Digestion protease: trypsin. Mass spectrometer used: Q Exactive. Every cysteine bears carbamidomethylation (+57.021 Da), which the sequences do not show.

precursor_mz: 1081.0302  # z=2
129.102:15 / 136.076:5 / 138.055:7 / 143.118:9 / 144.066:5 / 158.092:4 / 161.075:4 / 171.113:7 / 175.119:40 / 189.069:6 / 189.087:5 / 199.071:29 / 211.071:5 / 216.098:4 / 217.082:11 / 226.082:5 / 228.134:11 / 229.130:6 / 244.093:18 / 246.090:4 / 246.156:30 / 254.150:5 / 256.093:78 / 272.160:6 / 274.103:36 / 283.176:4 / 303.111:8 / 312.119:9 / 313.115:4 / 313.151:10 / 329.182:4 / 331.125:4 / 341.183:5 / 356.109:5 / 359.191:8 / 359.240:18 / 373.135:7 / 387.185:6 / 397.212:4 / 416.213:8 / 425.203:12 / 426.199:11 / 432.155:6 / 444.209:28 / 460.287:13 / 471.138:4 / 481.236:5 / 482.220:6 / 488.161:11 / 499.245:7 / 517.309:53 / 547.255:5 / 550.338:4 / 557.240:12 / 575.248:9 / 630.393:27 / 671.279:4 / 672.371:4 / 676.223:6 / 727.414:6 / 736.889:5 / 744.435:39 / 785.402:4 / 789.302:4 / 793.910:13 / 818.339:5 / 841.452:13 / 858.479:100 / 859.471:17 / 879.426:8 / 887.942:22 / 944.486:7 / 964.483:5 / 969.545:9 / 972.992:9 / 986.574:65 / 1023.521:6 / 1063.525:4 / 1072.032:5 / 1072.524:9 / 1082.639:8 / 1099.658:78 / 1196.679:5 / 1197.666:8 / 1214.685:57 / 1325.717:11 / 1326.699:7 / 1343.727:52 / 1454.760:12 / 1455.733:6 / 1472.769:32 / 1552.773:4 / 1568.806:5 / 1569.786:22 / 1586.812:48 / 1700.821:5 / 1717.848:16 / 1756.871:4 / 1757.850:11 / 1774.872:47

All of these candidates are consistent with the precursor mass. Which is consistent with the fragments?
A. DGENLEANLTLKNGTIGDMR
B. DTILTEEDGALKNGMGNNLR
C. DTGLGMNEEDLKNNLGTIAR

Option C.

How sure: 0.99
Labelled peaks: y8 858.479; y10 1099.658; b3-H2O 256.093; y9 986.574; y11 1214.685; y5 517.309; y12 1343.727; y14 1586.812; y16 1774.872; y1 175.119; y7 744.435; b3 274.103; y13 1472.769; y2 246.156; b2-H2O 199.071; b5 444.209; y6 630.393; y16^2 887.942; y14-NH3 1569.786; internal NE 244.093; y3 359.240; y15 1717.848; y8-NH3 841.452; y14^2 793.910; y4 460.287; b6-H2O 557.240; y13-H2O 1454.760; b5-H2O 426.199; y16-NH3 1757.850; b2 217.082; y12-H2O 1325.717; internal NL 228.134; internal NEED 488.161; precursor-NH3^2 1072.524; y18^2 972.992; internal GL-CO 143.118; b6 575.248; y9-NH3 969.545; internal GMN 303.111; y11-NH3 1197.666; y16-NH3^2 879.426; y10-NH3 1082.639; a4 359.191; a5 416.213; internal GL 171.113; y12-NH3 1326.699; y17^2 944.486; internal NEE 373.135; internal GMNE 432.155; b4 387.185; internal TGL 272.160; internal GM 189.069; y7-NH3 727.414; y2-NH3 229.130; y19^2 1023.521; y13-NH3 1455.733; internal NE-H2O 226.082; a2 189.087; b8 818.339; internal TGL-H2O 254.150; y14-H2O 1568.806; y18-NH3^2 964.483; precursor-H2O^2 1072.032; a6 547.255; y11-H2O 1196.679; y13^2 736.889; y15-NH3 1700.821; y1-NH3 158.092; internal MN 246.090; internal GM-CO 161.075; b7-H2O 671.279; y12^2 672.371; y14-NH3^2 785.402; y16-H2O 1756.871; y10^2 550.338; internal NE-CO 216.098; internal TGLG 329.182